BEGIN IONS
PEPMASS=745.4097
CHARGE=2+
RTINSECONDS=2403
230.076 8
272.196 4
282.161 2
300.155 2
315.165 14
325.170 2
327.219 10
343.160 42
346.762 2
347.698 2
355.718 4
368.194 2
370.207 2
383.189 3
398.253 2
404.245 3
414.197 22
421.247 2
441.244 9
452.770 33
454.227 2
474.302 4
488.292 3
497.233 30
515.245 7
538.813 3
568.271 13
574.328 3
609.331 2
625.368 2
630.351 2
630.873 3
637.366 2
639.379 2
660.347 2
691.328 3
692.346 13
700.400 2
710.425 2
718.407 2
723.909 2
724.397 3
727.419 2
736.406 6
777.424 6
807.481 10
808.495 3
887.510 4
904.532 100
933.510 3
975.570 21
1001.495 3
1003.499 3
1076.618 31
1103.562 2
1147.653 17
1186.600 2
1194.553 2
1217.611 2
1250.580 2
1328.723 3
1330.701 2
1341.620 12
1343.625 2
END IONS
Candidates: {"(carb)-ADLATAPPHVTVVR": "near certain"}
Precursor error: -0.0 ppm
Explained intensity: 74%
Protein's organism: Homo sapiens
Observed mass: 1488.805 Da
Ions assigned: 474.302 -> y4+, 710.425 -> y6+, 807.481 -> y7+, 404.245 -> y7++, 904.532 -> y8+, 452.770 -> y8++, 975.570 -> y9+, 488.292 -> y9++, 1076.618 -> y10+, 538.813 -> y10++, 1147.653 -> y11+, 574.328 -> y11++, 630.873 -> y12++, 230.076 -> b2+, 343.160 -> b3+, 414.197 -> b4+, 515.245 -> b5+, 887.510 -> y8-NH3+, 497.233 -> b5-H2O+, 568.271 -> b6-H2O+, 315.165 -> a3+, 736.406 -> precursor-H2O++, 300.155 -> int DLA

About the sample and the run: Species: Homo sapiens. Sample details: strain: BT-474; material: cultured breast cancer cells; extract: full proteome, hydrophilic strong anion exchange fractionation; fraction: 4. Enzyme used for proteolysis: trypsin. Precursors were fragmented using HCD.